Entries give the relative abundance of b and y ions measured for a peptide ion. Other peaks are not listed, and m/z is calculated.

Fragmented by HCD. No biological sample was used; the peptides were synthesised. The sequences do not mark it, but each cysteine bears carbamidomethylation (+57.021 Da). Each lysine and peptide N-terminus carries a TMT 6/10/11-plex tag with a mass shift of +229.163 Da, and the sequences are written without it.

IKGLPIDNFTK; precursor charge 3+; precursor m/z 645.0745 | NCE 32
343.254 -- 500 (b1)
350.760 -- 600 (b2++)
376.276 -- 1300 (y1)
379.270 -- 1200 (b3++)
435.812 -- 9999 (b4++)
477.323 -- 2800 (y2)
484.339 -- 800 (b5++)
532.303 -- 1400 (y7++)
540.881 -- 2600 (b6++)
598.394 -- 7499 (b7++)
624.392 -- 1300 (y3)
655.416 -- 2700 (b8++)
700.512 -- 100 (b2)
728.950 -- 1000 (b9++)
738.435 -- 2900 (y4)
757.534 -- 300 (b3)
779.474 -- 300 (b10++)
795.985 -- 500 (y10++)
853.462 -- 1600 (y5)
870.618 -- 1100 (b4)
966.546 -- 300 (y6)
1063.599 -- 1600 (y7)
1080.755 -- 100 (b6)
1195.781 -- 100 (b7)

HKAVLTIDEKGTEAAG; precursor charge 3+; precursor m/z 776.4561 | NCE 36
147.076 -- 500 (y2)
218.114 -- 600 (y3)
362.747 -- 3401 (b2++)
367.229 -- 1600 (b1)
398.266 -- 5497 (b3++)
447.800 -- 9999 (b4++)
504.342 -- 5698 (b5++)
554.866 -- 4699 (b6++)
611.408 -- 1400 (b7++)
668.921 -- 5400 (b8++)
795.524 -- 900 (b3)
862.483 -- 1400 (y7)
894.593 -- 900 (b4)
991.526 -- 2300 (y8)
1106.553 -- 1800 (y9)
1219.637 -- 1100 (y10)
1320.684 -- 1899 (y11)
1433.769 -- 1100 (y12)

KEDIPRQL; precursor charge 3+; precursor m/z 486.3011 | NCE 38
132.102 -- 400 (y1)
260.160 -- 100 (y2)
294.218 -- 300 (b1++)
358.739 -- 500 (b2++)
416.252 -- 9999 (b3++)
472.794 -- 2900 (b4++)
513.314 -- 1899 (y4)
521.321 -- 600 (b5++)
599.371 -- 400 (b6++)
626.398 -- 2800 (y5)
741.425 -- 400 (y6)
831.498 -- 300 (b3)
870.468 -- 300 (y7)

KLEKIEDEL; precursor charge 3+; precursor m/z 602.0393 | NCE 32
132.102 -- 2001 (y1)
294.218 -- 9999 (b1++)
350.760 -- 6001 (b2++)
415.281 -- 9999 (b3++)
593.910 -- 6001 (b4++)
650.452 -- 2001 (b5++)
714.973 -- 4001 (b6++)
772.487 -- 4001 (b7++)
837.008 -- 4001 (b8++)
975.556 -- 2001 (y6)

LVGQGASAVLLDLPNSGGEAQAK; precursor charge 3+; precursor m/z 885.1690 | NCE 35
343.254 -- 2093 (b1)
376.276 -- 6513 (y1)
442.323 -- 1628 (b2)
447.313 -- 3488 (y2)
499.344 -- 465 (b3)
575.371 -- 2558 (y3)
594.315 -- 2325 (y10++)
627.403 -- 1860 (b4)
646.409 -- 3257 (y4)
684.424 -- 1628 (b5)
755.461 -- 2558 (b6)
775.451 -- 930 (y5)
832.473 -- 1628 (y6)
842.493 -- 2558 (b7)
889.494 -- 3488 (y7)
913.530 -- 8139 (b8)
976.526 -- 2558 (y8)
1012.599 -- 7206 (b9)
1090.569 -- 930 (y9)
1125.683 -- 2558 (b10)
1187.622 -- 9999 (y10)
1238.767 -- 698 (b11)
1300.706 -- 465 (y11)
1353.794 -- 3952 (b12)
1415.733 -- 1163 (y12)
1466.878 -- 930 (b13)
1528.817 -- 465 (y13)

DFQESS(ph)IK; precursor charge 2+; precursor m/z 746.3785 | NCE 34
345.197 -- 9999 (b1)
376.276 -- 9799 (y1)
489.360 -- 6298 (y2)
492.266 -- 4199 (b2)
620.324 -- 5297 (b3)
656.358 -- 200 (y3)
749.367 -- 7402 (b4)
836.399 -- 1700 (b5)
1000.491 -- 600 (y6)

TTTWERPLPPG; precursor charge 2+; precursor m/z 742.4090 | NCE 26
270.145 -- 9999 (y3)
331.218 -- 2700 (b1)
432.266 -- 1000 (b2)
502.772 -- 2500 (b6++)
533.313 -- 900 (b3)
607.840 -- 5097 (b8++)
636.383 -- 1800 (y6)
656.367 -- 3100 (b9++)
704.893 -- 1400 (b10++)
719.393 -- 1000 (b4)
765.425 -- 600 (y7)
848.435 -- 1700 (b5)
951.505 -- 800 (y8)
1004.536 -- 1100 (b6)
1052.552 -- 700 (y9)
1153.600 -- 1300 (y10)
1214.673 -- 1700 (b8)

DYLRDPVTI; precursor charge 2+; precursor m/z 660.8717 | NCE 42
132.102 -- 700 (y1)
233.150 -- 2199 (y2)
345.197 -- 3798 (b1)
389.226 -- 2600 (b4++)
429.271 -- 400 (y4)
446.740 -- 9999 (b5++)
495.266 -- 900 (b6++)
508.260 -- 3899 (b2)
544.298 -- 200 (y5)
544.801 -- 800 (b7++)
595.324 -- 600 (b8++)
621.345 -- 2800 (b3)
700.399 -- 300 (y6)
777.446 -- 300 (b4)
813.483 -- 200 (y7)
892.473 -- 300 (b5)
976.546 -- 1600 (y8)
989.525 -- 100 (b6)